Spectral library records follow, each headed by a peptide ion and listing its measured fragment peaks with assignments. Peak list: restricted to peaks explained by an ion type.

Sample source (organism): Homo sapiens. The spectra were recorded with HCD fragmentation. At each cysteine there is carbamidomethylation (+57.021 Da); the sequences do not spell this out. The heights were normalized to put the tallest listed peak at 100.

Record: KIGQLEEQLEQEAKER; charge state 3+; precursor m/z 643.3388
157.109	26	y1-H2O+
175.119	71	y1+
299.172	27	internal IGQ
304.162	15	y2+
371.695	17	y6-H2O++
372.191	20	y6-NH3++
432.258	22	y3+
436.217	15	y7-H2O++
503.294	61	y4+
540.351	25	b5+
632.337	62	y5+
669.394	31	b6+
694.840	15	y11++
743.371	24	y6-NH3+
760.397	96	y6+
798.438	32	b7+
843.921	36	y14++
889.438	100	y7+
926.498	56	b8+
1002.525	42	y8+
1259.622	24	y10+
How sure: 0.90

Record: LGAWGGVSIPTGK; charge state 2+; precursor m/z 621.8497
129.104	10	y1-H2O+
130.088	2	y1-NH3+
143.119	2	a2+
147.115	5	y1+
159.080	3	internal TG
159.094	46	immonium W
171.115	29	b2+
201.127	4	internal SI
204.137	4	y2+
230.132	4	internal AW-CO
238.120	2	internal PTG-H2O
242.152	10	b3+
256.132	2	internal PTG
258.127	9	internal AW
305.186	4	y3+
384.228	17	y4-H2O+
400.238	13	a4+
402.240	100	y4+
428.234	3	b4+
485.259	4	b5+
492.766	5	y10-NH3++
501.283	3	y10++
602.358	16	y6+
701.426	4	y7+
758.451	25	y8+
815.471	69	y9+
1001.552	18	y10+
1129.623	5	y12+
How sure: 0.99

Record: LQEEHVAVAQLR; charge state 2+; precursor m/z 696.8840
101.071	17	immonium Q
110.071	78	immonium H
175.119	64	y1+
225.123	14	b2-NH3+
230.114	14	internal QE-CO
240.097	18	internal QE-H2O
242.149	43	b2+
258.107	12	internal QE
371.193	18	b3+
447.269	25	y8++
487.299	31	y4+
576.306	13	y10++
586.372	23	y5+
609.296	17	a5+
631.830	16	y11-NH3++
637.295	23	b5+
640.341	12	y11++
657.404	100	y6+
708.365	10	a6+
736.362	19	b6+
756.472	58	y7+
893.527	47	y8+
1022.573	24	y9+
1151.617	40	y10+
How sure: 0.99

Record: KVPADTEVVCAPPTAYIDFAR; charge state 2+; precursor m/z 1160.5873
169.095	4	internal PA
175.117	7	y1+
228.170	4	b2+
284.124	34	internal PAD
330.165	4	internal TEV
346.124	3	internal DTE
383.192	3	internal VPAD
385.171	18	internal PADT
393.224	27	y3+
429.233	3	internal TEVV
445.191	3	internal DTEV
508.249	6	y4+
511.286	5	b5+
514.213	48	internal PADTE
575.797	5	y10++
613.281	46	internal PADTEV
621.332	3	y5+
741.376	6	b7+
784.396	5	y6+
812.453	4	a8+
840.445	7	b8+
855.436	3	y7+
911.516	3	a9+
939.516	4	b9+
1047.008	3	y19++
1053.535	13	y9+
1133.565	6	y10-NH3+
1142.591	3	a11+
1150.587	100	y10+
1170.581	6	b11+
1221.623	29	y11+
1364.636	4	y12-NH3+
1381.653	60	y12+
1480.722	49	y13+
1579.791	22	y14+
1708.835	7	y15+
1809.878	9	y16+
1924.900	3	y17+
1925.910	5	y17+ isotope
How sure: 0.99